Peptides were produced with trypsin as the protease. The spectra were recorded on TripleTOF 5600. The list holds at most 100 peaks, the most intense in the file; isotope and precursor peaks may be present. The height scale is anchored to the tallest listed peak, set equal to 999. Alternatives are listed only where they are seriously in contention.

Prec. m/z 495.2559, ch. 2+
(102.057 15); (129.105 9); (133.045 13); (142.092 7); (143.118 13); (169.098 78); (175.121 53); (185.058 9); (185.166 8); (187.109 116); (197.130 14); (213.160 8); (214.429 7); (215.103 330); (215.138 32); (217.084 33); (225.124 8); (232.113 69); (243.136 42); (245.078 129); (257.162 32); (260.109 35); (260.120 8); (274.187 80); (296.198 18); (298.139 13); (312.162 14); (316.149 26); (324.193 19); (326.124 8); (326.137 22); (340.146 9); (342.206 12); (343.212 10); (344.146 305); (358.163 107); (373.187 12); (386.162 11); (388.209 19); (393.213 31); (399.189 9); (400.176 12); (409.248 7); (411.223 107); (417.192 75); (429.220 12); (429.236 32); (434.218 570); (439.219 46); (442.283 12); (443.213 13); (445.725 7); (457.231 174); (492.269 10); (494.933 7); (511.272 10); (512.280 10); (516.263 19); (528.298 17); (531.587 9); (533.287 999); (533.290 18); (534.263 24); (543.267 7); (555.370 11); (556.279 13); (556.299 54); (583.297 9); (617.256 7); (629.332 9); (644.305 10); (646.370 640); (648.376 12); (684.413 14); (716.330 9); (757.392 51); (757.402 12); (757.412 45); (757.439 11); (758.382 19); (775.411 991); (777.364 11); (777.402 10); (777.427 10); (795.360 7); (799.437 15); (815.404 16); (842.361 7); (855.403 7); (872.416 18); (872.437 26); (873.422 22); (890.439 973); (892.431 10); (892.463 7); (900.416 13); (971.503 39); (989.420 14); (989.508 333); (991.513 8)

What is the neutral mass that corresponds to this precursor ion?
Neutral mass: 988.497 Da; formula: (m/z − 1.00728) × 2.

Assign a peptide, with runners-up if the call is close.
VDELVC[+57.0215]VR 99%

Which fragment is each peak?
[(175.121, "y1"), (274.187, "y2"), (434.218, "y3"), (533.287, "y4"), (646.370, "y5"), (775.411, "y6"), (388.209, "y6^2+"), (890.439, "y7"), (445.725, "y7^2+"), (215.103, "b2"), (344.146, "b3"), (457.231, "b4"), (556.299, "b5"), (716.330, "b6"), (815.404, "b7"), (257.162, "y2-NH3"), (417.192, "y3-NH3"), (516.263, "y4-NH3"), (757.402, "y6-H2O"), (758.382, "y6-NH3"), (872.437, "y7-H2O"), (873.422, "y7-NH3"), (326.137, "b3-H2O"), (439.219, "b4-H2O"), (187.109, "a2"), (316.149, "a3"), (429.236, "a4"), (989.508, "p"), (185.166, "int. LV-CO"), (213.160, "int. LV"), (215.138, "int. EL-CO"), (217.084, "int. DE-CO"), (225.124, "int. EL-H2O"), (232.113, "int. VC[+57.0215]-CO"), (243.136, "int. EL"), (245.078, "int. DE"), (260.109, "int. VC[+57.0215]"), (324.193, "int. ELV-H2O"), (342.206, "int. ELV"), (358.163, "int. DEL")]

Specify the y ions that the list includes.
y1, y2, y3, y4, y5, y6 and y7.